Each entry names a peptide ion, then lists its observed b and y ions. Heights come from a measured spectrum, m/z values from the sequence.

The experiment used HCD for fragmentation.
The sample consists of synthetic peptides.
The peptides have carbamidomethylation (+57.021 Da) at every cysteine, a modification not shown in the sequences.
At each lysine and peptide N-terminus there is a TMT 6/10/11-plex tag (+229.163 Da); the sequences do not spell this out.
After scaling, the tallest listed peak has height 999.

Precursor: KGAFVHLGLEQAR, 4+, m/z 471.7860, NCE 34
> 175.119;40 "y1"
> 246.156;10 "y2"
> 358.247;70 "b3++"
> 366.899;180 "b6+++"
> 374.215;60 "y3"
> 393.727;20 "y7++"
> 404.594;20 "b7+++"
> 423.601;100 "b8+++"
> 431.781;430 "b4++"
> 461.296;20 "b9+++"
> 462.257;30 "y8++"
> 481.315;999 "b5++"
> 503.257;90 "y4"
> 504.310;10 "b10+++"
> 546.996;10 "b11+++"
> 549.845;250 "b6++"
> 616.341;60 "y5"
> 634.898;10 "b8++"
> 673.363;360 "y6"
> 786.447;110 "y7"
> 862.555;20 "b4"
> 961.624;20 "b5"

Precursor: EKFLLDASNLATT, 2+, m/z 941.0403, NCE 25
> 221.113;20 "y2"
> 359.213;10 "b1"
> 602.871;250 "b6++"
> 638.389;50 "b7++"
> 677.346;10 "y7"
> 681.905;60 "b8++"
> 738.927;410 "b9++"
> 795.469;749 "b10++"
> 830.987;999 "b11++"
> 863.539;10 "b3"
> 881.511;569 "b12++"
> 976.623;20 "b4"
> 1089.707;30 "b5"
> 1204.734;40 "b6"
> 1275.771;20 "b7"
> 1362.803;20 "b8"
> 1476.846;20 "b9"

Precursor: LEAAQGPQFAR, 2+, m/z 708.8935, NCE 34
> 175.119;769 "y1"
> 246.156;120 "y2"
> 343.254;829 "b1"
> 393.224;90 "y3"
> 402.212;60 "y7++"
> 472.297;959 "b2"
> 543.334;490 "b3"
> 614.371;679 "b4"
> 618.336;170 "y5"
> 675.357;480 "y6"
> 742.430;999 "b5"
> 799.451;799 "b6"
> 803.416;300 "y7"
> 874.453;320 "y8"
> 945.490;579 "y9"
> 1024.562;250 "b8"
> 1074.533;709 "y10"
> 1171.631;100 "b9"
> 1242.668;130 "b10"

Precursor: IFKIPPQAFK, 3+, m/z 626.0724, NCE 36
> 343.254;110 "b1"
> 376.276;140 "y1"
> 410.250;110 "y5++"
> 424.294;639 "b3++"
> 458.776;519 "y6++"
> 480.836;999 "b4++"
> 490.323;50 "b2"
> 523.344;150 "y2"
> 529.362;60 "b5++"
> 594.381;220 "y3"
> 641.918;100 "b7++"
> 677.437;60 "b8++"
> 693.947;30 "y8++"
> 722.440;120 "y4"
> 750.971;20 "b9++"
> 767.482;100 "y9++"
> 819.493;350 "y5"
> 847.581;270 "b3"
> 916.545;809 "y6"
> 960.665;220 "b4"
> 1029.629;40 "y7"

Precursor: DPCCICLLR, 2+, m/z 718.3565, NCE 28
> 175.119;240 "y1"
> 288.203;30 "y2"
> 345.197;999 "b1"
> 401.287;20 "y3"
> 442.250;20 "b2"
> 546.262;90 "y8++"
> 561.318;30 "y4"
> 602.281;30 "b3"
> 674.402;20 "y5"
> 762.311;70 "b4"
> 834.432;30 "y6"
> 875.395;70 "b5"
> 994.463;10 "y7"
> 1035.426;60 "b6"
> 1091.516;529 "y8"
> 1148.510;60 "b7"
> 1261.594;50 "b8"

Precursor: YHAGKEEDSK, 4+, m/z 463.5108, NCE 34
> 265.650;889 "b2++"
> 301.168;160 "b3++"
> 329.679;30 "b4++"
> 339.208;50 "b5+++"
> 376.276;40 "y1"
> 382.222;90 "b6+++"
> 425.236;60 "b7+++"
> 441.250;80 "y8+++"
> 463.308;400 "y2"
> 463.579;200 "b8+++"
> 486.937;150 "y9+++"
> 530.292;100 "b2"
> 578.335;110 "y3"
> 597.343;70 "y6++"
> 625.853;559 "y7++"
> 661.372;999 "y8++"
> 707.377;50 "y4"
> 836.420;30 "y5"

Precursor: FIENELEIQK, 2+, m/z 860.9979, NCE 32
> 376.276;699 "y1"
> 377.239;999 "b1"
> 490.323;599 "b2"
> 504.334;799 "y2"
> 617.418;599 "y3"
> 619.365;599 "b3"
> 733.408;300 "b4"
> 746.461;400 "y4"
> 859.545;400 "y5"
> 862.451;699 "b5"
> 975.535;500 "b6"
> 988.588;200 "y6"
> 1102.631;500 "y7"
> 1104.578;899 "b7"
> 1217.661;500 "b8"
> 1231.673;500 "y8"
> 1344.757;500 "y9"
> 1345.720;500 "b9"

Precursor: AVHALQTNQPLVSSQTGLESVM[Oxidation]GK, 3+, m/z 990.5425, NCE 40
> 269.171;589 "b3++"
> 301.207;400 "b1"
> 304.690;609 "b4++"
> 340.204;20 "y4++"
> 361.232;240 "b5++"
> 376.276;250 "y1"
> 400.276;699 "b2"
> 425.261;470 "b6++"
> 433.297;519 "y2"
> 475.785;100 "b7++"
> 532.806;280 "b8++"
> 537.335;919 "b3"
> 580.333;130 "y3"
> 596.835;420 "b9++"
> 608.372;999 "b4"
> 645.362;50 "b10++"
> 679.401;40 "y4"
> 701.904;20 "b11++"
> 721.456;679 "b5"
> 766.433;110 "y5"
> 849.514;350 "b6"
> 895.476;60 "y6"
> 950.562;80 "b7"
> 1064.605;180 "b8"
> 1065.581;200 "y8"
> 1166.629;30 "y9"
> 1192.664;180 "b9"
> 1195.647;20 "b21++"
> 1402.800;20 "b11"
> 1468.751;20 "y12"

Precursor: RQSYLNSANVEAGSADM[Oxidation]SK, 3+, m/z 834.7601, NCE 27
> 305.675;30 "y3++"
> 363.189;50 "y4++"
> 376.276;130 "y1"
> 382.716;10 "b4++"
> 386.271;20 "b1"
> 398.707;40 "y5++"
> 439.258;30 "b5++"
> 442.223;50 "y6++"
> 463.308;230 "y2"
> 470.734;70 "y7++"
> 496.280;70 "b6++"
> 506.253;120 "y8++"
> 539.796;90 "b7++"
> 570.774;60 "y9++"
> 575.314;190 "b8++"
> 610.343;190 "y3"
> 620.308;20 "y10++"
> 632.336;759 "b9++"
> 677.330;10 "y11++"
> 681.870;579 "b10++"
> 725.370;220 "y4"
> 746.391;999 "b11++"
> 764.425;20 "b4"
> 781.910;619 "b12++"
> 796.407;160 "y5"
> 810.421;300 "b13++"
> 853.937;220 "b14++"
> 883.439;100 "y6"
> 889.455;150 "b15++"
> 940.461;240 "y7"
> 946.969;170 "b16++"
> 991.552;30 "b6"
> 1011.498;190 "y8"
> 1020.486;20 "b17++"
> 1064.002;20 "b18++"
> 1078.584;20 "b7"
> 1140.540;130 "y9"
> 1149.621;30 "b8"
> 1239.609;20 "y10"
> 1263.664;40 "b9"
> 1353.652;20 "y11"
> 1362.733;20 "b10"
> 1491.775;20 "b11"
> 1562.812;10 "b12"

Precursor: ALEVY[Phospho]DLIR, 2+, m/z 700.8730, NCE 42
> 175.119;999 "y1"
> 288.203;210 "y2"
> 301.207;490 "b1"
> 401.287;689 "y3"
> 414.291;260 "b2"
> 516.314;50 "y4"
> 543.334;480 "b3"
> 642.402;340 "b4"
> 759.344;50 "y5"
> 858.412;90 "y6"
> 885.432;60 "b5"
> 1000.459;549 "b6"
> 1100.539;90 "y8"
> 1113.543;80 "b7"

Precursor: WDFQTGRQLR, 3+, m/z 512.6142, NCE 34
> 175.119;297 "y1"
> 288.203;54 "y2"
> 315.196;27 "y5++"
> 416.262;108 "y3"
> 531.276;999 "b2"
> 560.790;162 "b7++"
> 624.820;108 "b8++"
> 678.345;189 "b3"
> 681.362;135 "b9++"
> 806.403;54 "b4"

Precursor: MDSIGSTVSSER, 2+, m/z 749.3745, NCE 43
> 175.119;999 "y1"
> 304.162;90 "y2"
> 361.211;250 "b1"
> 391.194;100 "y3"
> 476.238;869 "b2"
> 478.226;150 "y4"
> 563.270;559 "b3"
> 577.294;70 "y5"
> 676.354;220 "b4"
> 678.342;60 "y6"
> 733.375;270 "b5"
> 765.374;50 "y7"
> 820.407;190 "b6"
> 822.395;150 "y8"
> 921.455;130 "b7"
> 935.479;50 "y9"
> 1020.523;30 "b8"
> 1022.511;310 "y10"
> 1107.555;20 "b9"
> 1137.538;70 "y11"
> 1323.630;70 "b11"

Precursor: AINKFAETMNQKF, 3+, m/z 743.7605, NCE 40
> 166.086;158 "y1"
> 301.207;999 "b1"
> 414.291;400 "b2"
> 443.300;421 "b4++"
> 516.834;273 "b5++"
> 523.344;463 "y2"
> 528.334;284 "b3"
> 552.352;347 "b6++"
> 563.792;452 "y7++"
> 616.874;463 "b7++"
> 651.403;315 "y3"
> 667.398;442 "b8++"
> 732.918;137 "b9++"
> 765.446;347 "y4"
> 789.939;221 "b10++"
> 853.969;168 "b11++"
> 885.592;126 "b4"
> 896.486;158 "y5"
> 965.037;105 "y12++"
> 997.534;231 "y6"
> 1197.614;210 "y8"
> 1232.740;105 "b7"